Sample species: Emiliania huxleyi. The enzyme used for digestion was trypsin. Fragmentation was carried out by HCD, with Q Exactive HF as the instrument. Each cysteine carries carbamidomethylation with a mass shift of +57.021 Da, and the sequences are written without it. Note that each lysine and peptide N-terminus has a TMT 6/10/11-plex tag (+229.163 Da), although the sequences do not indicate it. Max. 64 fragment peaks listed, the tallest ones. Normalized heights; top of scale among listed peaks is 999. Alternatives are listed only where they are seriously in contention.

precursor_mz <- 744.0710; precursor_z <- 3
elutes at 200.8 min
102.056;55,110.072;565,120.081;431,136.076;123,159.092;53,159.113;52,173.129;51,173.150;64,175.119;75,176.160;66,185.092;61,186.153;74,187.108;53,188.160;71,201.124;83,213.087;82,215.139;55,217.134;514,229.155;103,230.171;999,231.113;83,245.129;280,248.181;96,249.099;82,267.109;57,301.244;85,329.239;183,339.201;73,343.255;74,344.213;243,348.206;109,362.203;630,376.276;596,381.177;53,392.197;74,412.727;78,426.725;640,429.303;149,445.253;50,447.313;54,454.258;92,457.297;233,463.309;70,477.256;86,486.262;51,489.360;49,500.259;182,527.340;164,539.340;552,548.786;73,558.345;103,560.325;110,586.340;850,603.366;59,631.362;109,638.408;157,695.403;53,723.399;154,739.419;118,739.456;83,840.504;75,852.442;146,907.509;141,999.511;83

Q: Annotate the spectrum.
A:
- immonium E, 102.06
- immonium H, 110.07
- immonium F, 120.08
- immonium Y, 136.08
- int(TV-CO), 173.13
- int(TV), 201.12
- int(FP-CO), 217.13
- whole tag, 230.17
- int(FP), 245.13
- int(EH-H2O), 249.10
- int(EH), 267.11
- b1, 344.21
- b4 2+, 362.20
- y1, 376.28
- int(FPF), 392.20
- b5 2+, 426.73
- a2, 429.30
- b2, 457.30
- b6 2+, 500.26
- y2, 539.34
- b7 2+, 548.79
- a3, 558.35
- b3, 586.34
- y3, 638.41
- a4, 695.40
- b4, 723.40
- y4, 739.46
- y5, 840.50
- b5, 852.44
- b6, 999.51

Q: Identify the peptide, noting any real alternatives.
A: NLEHEFPFFTTVYK (0.99)

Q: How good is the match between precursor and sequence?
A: Error in ppm: +1.6 (calculated m/z 744.0698).